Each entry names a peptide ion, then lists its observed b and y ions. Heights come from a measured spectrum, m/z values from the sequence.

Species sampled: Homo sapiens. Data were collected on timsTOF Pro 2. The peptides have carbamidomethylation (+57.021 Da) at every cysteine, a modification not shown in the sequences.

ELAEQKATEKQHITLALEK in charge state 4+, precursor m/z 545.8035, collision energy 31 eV
243.134	62	b2
276.155	73	y2
287.184	51	y5++
389.239	55	y3
460.277	61	y4
462.779	45	y8++
573.361	78	y5
590.856	46	y10++
655.377	42	y11++
674.408	83	y6
697.357	17	b12++
705.901	98	y12++
741.420	36	y13++
787.492	40	y7
805.467	100	y14++
869.497	19	y15++
924.551	57	y8
1052.610	21	y9
1309.747	23	y11

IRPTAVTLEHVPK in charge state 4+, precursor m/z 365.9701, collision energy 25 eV
244.166	30	y2
270.192	100	b2
343.234	28	y3
468.293	96	b4
480.293	34	y4
539.330	53	b5
609.336	22	y5
609.354	56	b11++
638.398	34	b6
722.420	16	y6
739.446	25	b7
823.467	23	y7
981.573	22	b9

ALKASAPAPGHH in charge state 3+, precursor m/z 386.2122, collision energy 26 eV
224.109	50	y4++
293.136	20	y2
313.223	22	b3
350.157	35	y3
384.261	31	b4
387.188	29	y8++
447.210	80	y4
471.293	100	b5
518.247	76	y5
542.330	93	b6
615.300	20	y6
639.382	12	b7
686.337	28	y7
710.420	35	b8
773.369	5	y8
844.406	41	y9

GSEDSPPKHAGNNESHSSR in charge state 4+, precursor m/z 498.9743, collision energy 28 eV
262.151	13	y2
486.242	43	y4
529.734	38	y10++
573.274	49	y5
589.265	22	b12++
598.264	100	y11++
702.317	23	y6
710.837	53	y13++
759.364	17	y14++
816.359	26	y7
987.424	5	y9
1058.461	21	y10
1195.520	9	y11

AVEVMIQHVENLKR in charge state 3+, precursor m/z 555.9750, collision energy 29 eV
448.259	64	y7++
504.271	100	b9++
530.341	40	y4
659.383	54	y5
758.452	67	y6
895.511	40	y7
1007.534	41	b9

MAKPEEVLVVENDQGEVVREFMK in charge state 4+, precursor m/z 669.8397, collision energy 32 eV
278.153	34	y2
343.663	76	b6++
393.197	41	b7++
405.221	25	y6++
425.222	39	y3
449.739	39	b8++
499.273	45	b9++
547.787	39	y9++
554.264	23	y4
557.275	34	b5
611.816	71	y10++
669.330	49	y11++
670.350	29	b12++
686.318	62	b6
710.365	21	y5
726.351	24	y12++
727.863	32	b13++
785.386	63	b7
790.872	58	y13++
791.893	24	b14++
809.434	20	y6
840.406	91	y14++
889.941	34	y15++
898.470	100	b8
908.502	58	y7
946.483	42	y16++
997.539	26	b9
1037.545	10	y8
1094.566	20	y9
1096.607	19	b10
1173.586	27	y20++
1222.625	10	y10
1337.652	15	y11
1451.695	8	y12
1454.720	33	b13

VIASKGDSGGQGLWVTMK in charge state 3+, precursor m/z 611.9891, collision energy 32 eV
213.160	38	b2
278.153	32	y2
379.201	42	y3
478.269	21	y4
664.349	100	y5
671.372	34	b7
732.369	52	y14++
777.433	36	y6
811.404	41	y16++
815.426	28	b9
834.454	26	y7
867.946	5	y17++
872.447	48	b10
1019.534	33	y9
1057.527	27	b12
1076.556	39	y10
1163.588	18	y11
1170.611	5	b13
1335.636	34	y13